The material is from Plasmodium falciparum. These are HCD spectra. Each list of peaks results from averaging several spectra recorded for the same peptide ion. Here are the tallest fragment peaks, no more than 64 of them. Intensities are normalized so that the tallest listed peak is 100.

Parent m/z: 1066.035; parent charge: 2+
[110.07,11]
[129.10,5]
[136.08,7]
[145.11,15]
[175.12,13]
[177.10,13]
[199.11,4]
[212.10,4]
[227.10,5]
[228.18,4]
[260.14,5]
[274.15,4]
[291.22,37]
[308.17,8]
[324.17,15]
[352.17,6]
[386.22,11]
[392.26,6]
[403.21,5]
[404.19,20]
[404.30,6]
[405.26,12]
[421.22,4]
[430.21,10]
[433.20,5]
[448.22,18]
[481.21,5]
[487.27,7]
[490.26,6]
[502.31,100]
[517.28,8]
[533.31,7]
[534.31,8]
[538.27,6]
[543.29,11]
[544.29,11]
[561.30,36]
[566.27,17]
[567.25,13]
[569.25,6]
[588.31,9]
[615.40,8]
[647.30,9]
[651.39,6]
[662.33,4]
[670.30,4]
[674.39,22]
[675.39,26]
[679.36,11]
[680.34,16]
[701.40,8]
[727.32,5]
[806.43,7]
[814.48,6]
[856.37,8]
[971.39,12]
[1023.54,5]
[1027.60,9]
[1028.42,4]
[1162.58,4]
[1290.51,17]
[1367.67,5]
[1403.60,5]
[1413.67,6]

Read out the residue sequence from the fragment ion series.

Neutral precursor mass: 2130.055 Da, from m/z 1066.035 at charge 2+.

y ladder, read from the C-terminal end, beginning with water plus a proton (19.018):
y1 291.22: +272.20 = K(+144.10)
y2 405.26: +114.04 = N
y3 502.31: +97.05 = P
y4 615.40: +113.09 = L/I
Beyond the last y ion, up to the whole peptide (MH+): 1515.66 = a gap (residues unknown)

The b ions, taken from the N-terminus, build up from a proton (1.007):
b1 308.17: +307.16 = Y with the terminal +144.10
b3 569.25: +261.08 = a gap, perhaps M(+15.99) + N
b4 670.30: +101.05 = T
b5 727.32: +57.02 = G
b6 856.37: +129.05 = E
b7 971.39: +115.02 = D
b8 1028.42: +57.03 = G
b10 1290.51: +262.09 = a gap, perhaps D + F, or M + M
b11 1403.60: +113.09 = L/I

The complement of y 615.40 lies 113.07 from b 1403.60: L/I

That gives [iTRAQ4plex]-Y<gap 261.08>TGEDG<gap 262.09>LLLPNK[iTRAQ4plex]; these steps do not settle the rest. L = Leu or Ile.

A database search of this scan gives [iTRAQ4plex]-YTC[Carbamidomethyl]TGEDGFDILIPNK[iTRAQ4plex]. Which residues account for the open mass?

TC[Carbamidomethyl] weighs 261.078, for the gap of 261.08.
FD weighs 262.095, for the gap of 262.09.
Its calculated mass is 2130.055 Da, and the precursor gives 2130.055.

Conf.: very strong, 99%
Annotated peaks: 291.22 y(1); 405.26 y(2); 502.31 y(3); 615.40 y(4); 308.17 b(1); 569.25 b(3); 670.30 b(4); 727.32 b(5); 856.37 b(6); 971.39 b(7); 1028.42 b(8); 1290.51 b(10); 1403.60 b(11); 136.08 imm Y; 145.11 cleaved tag